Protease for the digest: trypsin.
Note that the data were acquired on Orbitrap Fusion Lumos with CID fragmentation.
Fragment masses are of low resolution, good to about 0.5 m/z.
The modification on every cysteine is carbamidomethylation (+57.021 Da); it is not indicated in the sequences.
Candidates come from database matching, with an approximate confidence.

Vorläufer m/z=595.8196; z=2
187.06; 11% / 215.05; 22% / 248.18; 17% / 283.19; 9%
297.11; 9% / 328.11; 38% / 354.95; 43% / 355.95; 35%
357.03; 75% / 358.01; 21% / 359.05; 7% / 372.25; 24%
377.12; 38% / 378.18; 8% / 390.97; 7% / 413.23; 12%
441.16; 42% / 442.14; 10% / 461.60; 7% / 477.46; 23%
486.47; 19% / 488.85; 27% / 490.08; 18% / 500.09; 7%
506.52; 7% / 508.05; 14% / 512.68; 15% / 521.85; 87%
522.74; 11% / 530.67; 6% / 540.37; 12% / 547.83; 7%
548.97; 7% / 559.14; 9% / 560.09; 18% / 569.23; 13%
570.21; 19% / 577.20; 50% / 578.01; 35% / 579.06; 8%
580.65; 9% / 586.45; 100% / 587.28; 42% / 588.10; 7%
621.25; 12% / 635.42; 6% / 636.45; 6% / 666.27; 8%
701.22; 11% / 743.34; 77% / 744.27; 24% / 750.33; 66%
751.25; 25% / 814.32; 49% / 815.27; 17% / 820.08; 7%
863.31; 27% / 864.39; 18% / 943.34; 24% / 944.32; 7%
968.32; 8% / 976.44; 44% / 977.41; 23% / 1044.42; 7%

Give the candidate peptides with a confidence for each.
- DVLLEMLETK, almost certain

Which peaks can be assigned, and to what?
[(187.06, "a2"), (215.05, "b2"), (248.18, "y2"), (328.11, "b3"), (377.12, "y3"), (378.18, "y3 13C"), (413.23, "a4"), (441.16, "b4"), (442.14, "b4 13C"), (488.85, "y8²⁺"), (570.21, "b5"), (586.45, "parent-H2O²⁺"), (621.25, "y5"), (701.22, "b6"), (750.33, "y6"), (751.25, "y6 13C"), (814.32, "b7"), (815.27, "b7 13C"), (863.31, "y7"), (864.39, "y7 13C"), (943.34, "b8"), (944.32, "b8 13C"), (976.44, "y8"), (977.41, "y8 13C"), (1044.42, "b9")]

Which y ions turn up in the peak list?
y2, y3, y5, y6, y7 and y8.

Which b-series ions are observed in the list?
b2, b3, b4, b5, b6, b7, b8 and b9.

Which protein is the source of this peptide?
Uncharacterized protein (PIBRA_LOCUS140, A0A9P0SFY7, Pieris brassicae), residues 43 to 52.

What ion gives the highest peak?
For m/z 586.45, the assignment is parent-H2O²⁺: the whole peptide after loss of water.